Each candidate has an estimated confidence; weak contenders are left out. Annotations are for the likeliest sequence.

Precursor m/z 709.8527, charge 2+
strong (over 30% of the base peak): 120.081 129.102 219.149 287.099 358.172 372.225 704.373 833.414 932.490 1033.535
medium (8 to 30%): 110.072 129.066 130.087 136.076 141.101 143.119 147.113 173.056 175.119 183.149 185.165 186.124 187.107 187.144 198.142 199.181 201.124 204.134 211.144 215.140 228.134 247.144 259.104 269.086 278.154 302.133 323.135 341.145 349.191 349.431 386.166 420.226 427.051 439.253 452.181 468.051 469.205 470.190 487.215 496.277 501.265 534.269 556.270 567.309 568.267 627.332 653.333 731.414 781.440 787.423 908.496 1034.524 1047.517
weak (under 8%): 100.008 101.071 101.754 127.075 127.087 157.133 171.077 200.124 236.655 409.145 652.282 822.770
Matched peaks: 147.113 (y1) | 278.154 (y2) | 349.191 (y3) | 420.226 (y4) | 534.269 (y5) | 704.373 (y7) | 833.414 (y8) | 932.490 (y9) | 1033.535 (y10) | 173.056 (b2) | 287.099 (b3) | 386.166 (b4) | 487.215 (b5) | 129.102 (y1-H2O) | 130.087 (y1-NH3) | 269.086 (b3-H2O) | 469.205 (b5-H2O) | 470.190 (b5-NH3) | 568.267 (b6-H2O) | 259.104 (a3) | 358.172 (a4) | 201.124 (int VT) | 228.134 (int IN)
Putative IDs:
1. GDNVTVEGINAAMK: very high, 99%
Mods: none
Precursor error: +2.6 ppm
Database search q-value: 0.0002
Taxon: Anaerostipes caccae
Measured neutral mass: 1417.691 Da
Stretches of unproven order: G1-D2, G8-I9

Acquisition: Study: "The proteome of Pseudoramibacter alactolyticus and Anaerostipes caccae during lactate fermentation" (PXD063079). Species listed for the study: Anaerostipes caccae and Pseudoramibacter alactolyticus. Experimental condition: material: cells; time: mid-exponential phase. Enzyme: trypsin. Fragmentation was carried out by HCD, with Q Exactive as the instrument.